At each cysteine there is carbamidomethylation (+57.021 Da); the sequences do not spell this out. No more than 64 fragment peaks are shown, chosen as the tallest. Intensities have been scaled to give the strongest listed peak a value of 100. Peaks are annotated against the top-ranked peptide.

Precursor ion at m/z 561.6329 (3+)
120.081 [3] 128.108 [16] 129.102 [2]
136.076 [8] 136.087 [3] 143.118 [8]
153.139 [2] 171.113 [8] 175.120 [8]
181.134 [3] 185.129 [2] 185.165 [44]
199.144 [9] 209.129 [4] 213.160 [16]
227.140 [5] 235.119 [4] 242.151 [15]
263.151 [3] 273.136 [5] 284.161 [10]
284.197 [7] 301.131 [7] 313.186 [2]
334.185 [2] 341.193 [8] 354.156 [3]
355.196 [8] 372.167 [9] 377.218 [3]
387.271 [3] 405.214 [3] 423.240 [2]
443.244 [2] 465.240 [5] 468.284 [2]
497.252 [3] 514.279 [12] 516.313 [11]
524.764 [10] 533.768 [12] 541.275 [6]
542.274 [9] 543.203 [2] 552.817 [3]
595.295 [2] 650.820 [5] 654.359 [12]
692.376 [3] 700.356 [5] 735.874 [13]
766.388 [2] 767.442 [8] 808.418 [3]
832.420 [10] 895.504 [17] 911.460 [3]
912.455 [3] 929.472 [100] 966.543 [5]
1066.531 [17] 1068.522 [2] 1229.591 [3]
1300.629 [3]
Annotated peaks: y1 at 175.120 | y3 at 387.271 | y4 at 516.313 | y7 at 832.420 | y8 at 929.472 | y8++ at 465.240 | y9 at 1066.531 | y9++ at 533.768 | y10 at 1229.591 | y11 at 1300.629 | y11++ at 650.820 | y12++ at 700.356 | y13++ at 735.874 | b2 at 213.160 | b3 at 284.197 | y8-H2O at 911.460 | y8-NH3 at 912.455 | y9-H2O++ at 524.764 | a2 at 185.165 | int AV-CO at 143.118 | int AV at 171.113 | int IA at 185.129 | int HP at 235.119 | int AVA at 242.151 | int YH-CO at 273.136 | int YH at 301.131 | int AYH at 372.167 | int AVAY at 405.214 | int PSNN[+0.9840]E at 543.203 | immonium Y at 136.076
Candidate peptides:
* VIAVAYHPSNN[+0.9840]ELVR - 70%
* VIAVAYHPSN[+0.9840]NELVR - 25%
Positional isomers that this scan does not fully resolve.
Protein: 40S ribosomal protein S8 (FUG_LOCUS541995, A0A2H3FSS2)
Taxon: Gibberella zeae
Measured neutral mass: 1681.877 Da

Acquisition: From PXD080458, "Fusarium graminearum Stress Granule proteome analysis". The biological source of the sample is Fusarium graminearum. Sample conditions: extract: stress granule-enriched fraction. For digestion, trypsin was used. Instrument for these spectra: Q Exactive.